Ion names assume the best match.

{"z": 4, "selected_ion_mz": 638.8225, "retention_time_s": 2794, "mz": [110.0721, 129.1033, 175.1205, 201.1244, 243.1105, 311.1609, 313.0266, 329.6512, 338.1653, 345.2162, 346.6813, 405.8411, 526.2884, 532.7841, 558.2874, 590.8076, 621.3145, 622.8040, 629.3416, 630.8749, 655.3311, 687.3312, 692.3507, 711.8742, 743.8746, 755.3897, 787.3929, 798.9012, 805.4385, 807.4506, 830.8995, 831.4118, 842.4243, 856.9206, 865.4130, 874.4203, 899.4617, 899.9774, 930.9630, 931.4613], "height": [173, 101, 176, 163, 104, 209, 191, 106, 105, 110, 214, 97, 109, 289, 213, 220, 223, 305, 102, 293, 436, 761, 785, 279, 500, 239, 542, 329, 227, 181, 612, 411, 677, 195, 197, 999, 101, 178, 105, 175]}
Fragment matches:
* 175.1205 = y1
* 558.2874 = y9^2+
* 622.8040 = y10^2+
* 687.3312 = y11^2+
* 743.8746 = y12^2+
* 787.3929 = y13^2+
* 830.8995 = y14^2+
* 874.4203 = y15^2+
* 930.9630 = y16^2+
* 621.3145 = b5
* 311.1609 = b5^2+
* 692.3507 = b6
* 346.6813 = b6^2+
* 805.4385 = b7
* 526.2884 = y9-64^2+
* 590.8076 = y10-64^2+
* 655.3311 = y11-64^2+
* 711.8742 = y12-64^2+
* 755.3897 = y13-64^2+
* 798.9012 = y14-64^2+
* 842.4243 = y15-64^2+
* 865.4130 = y15-18^2+
* 338.1653 = b6-17^2+
* 201.1244 = internal-LS
* 243.1105 = internal-NQ
* 110.0721 = H immonium
* 931.4613 = y16^2+ isotope
Top candidate: LHNQQALSSSIEEGLRMQAM[+15.9949]HR, 0.50 / LHNQQALSSSIEEGLRM[+15.9949]QAMHR, 0.40
The doubt is over which residue is modified.
Source protein: E3 ubiquitin-protein ligase RING1 (RING1, Q06587)

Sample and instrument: Sample organism: Homo sapiens. The sample was digested using trypsin. Peptides were fragmented with HCD.